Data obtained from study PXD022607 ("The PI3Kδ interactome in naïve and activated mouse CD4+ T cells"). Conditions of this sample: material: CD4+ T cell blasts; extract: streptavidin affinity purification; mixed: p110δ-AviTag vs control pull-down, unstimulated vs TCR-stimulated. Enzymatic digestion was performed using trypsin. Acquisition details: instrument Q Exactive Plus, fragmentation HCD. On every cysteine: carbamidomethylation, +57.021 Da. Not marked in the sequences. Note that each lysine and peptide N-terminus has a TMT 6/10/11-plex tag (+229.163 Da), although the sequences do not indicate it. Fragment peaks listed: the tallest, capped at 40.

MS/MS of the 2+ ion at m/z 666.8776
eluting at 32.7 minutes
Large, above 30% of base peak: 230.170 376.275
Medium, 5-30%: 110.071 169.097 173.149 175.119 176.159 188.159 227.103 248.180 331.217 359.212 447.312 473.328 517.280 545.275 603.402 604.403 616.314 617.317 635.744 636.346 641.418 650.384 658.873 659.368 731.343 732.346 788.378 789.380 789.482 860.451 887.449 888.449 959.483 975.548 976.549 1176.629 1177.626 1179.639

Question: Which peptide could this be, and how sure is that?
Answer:
- EGEANGVAK (secure, 99%)

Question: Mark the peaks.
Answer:
230.170: cleaved tag
376.275: y1
447.312: y2
545.275: b3
359.212: b1
603.402: y4
331.217: a1
517.280: a3
616.314: b4

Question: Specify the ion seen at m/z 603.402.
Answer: mz=603.402; ion=y4; description=the last 4 residues (GVAK), charge 1+

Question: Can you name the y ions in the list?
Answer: y1, y2 and y4.

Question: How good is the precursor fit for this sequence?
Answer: The calculated value is m/z 666.8798, and the resulting error is -3.3 ppm.

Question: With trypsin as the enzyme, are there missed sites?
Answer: Missed cleavages: none.